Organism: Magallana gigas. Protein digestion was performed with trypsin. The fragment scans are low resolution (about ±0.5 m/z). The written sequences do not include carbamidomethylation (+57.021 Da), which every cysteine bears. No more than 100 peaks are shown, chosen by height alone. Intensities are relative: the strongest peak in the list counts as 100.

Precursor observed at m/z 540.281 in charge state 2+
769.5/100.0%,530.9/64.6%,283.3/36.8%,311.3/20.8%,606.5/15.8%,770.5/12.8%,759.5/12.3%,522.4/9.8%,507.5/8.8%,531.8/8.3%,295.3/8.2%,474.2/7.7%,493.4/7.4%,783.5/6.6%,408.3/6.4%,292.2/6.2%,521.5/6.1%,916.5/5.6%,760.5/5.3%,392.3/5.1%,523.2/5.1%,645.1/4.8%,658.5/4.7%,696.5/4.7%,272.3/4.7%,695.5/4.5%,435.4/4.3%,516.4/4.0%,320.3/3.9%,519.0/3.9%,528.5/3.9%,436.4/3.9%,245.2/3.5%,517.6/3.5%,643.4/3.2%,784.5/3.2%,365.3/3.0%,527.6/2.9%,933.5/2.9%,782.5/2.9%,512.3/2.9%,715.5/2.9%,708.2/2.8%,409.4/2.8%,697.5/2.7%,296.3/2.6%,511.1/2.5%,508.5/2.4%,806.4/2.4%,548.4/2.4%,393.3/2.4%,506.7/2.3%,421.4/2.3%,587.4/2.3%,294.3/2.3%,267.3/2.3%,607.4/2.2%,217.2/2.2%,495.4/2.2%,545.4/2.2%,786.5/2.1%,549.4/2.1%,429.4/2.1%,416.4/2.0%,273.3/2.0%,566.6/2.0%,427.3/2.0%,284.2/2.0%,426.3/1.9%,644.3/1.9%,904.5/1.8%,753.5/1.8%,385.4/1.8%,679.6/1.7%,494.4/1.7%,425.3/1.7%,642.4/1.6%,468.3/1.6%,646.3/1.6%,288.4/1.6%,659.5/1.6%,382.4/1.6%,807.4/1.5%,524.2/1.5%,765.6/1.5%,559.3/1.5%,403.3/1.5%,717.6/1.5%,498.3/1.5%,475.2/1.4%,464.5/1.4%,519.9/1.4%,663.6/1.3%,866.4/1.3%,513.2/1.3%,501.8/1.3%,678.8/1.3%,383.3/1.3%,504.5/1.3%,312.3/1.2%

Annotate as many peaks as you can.
769.5 y6
530.9 precursor-18^2
283.3 a2
311.3 b2
606.5 y5
770.5 y6 M+1
474.2 b3
493.4 y4
365.3 y3
933.5 b7
715.5 b5
587.4 b4
294.3 y2
607.4 y5 M+1
786.5 b6
494.4 y4 M+1
475.2 b3 M+1

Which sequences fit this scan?
1) YFYIQAFK [99%]

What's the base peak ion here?
The annotation at m/z 769.5 is y6, which stands for the last 6 residues (YIQAFK), charge 1+.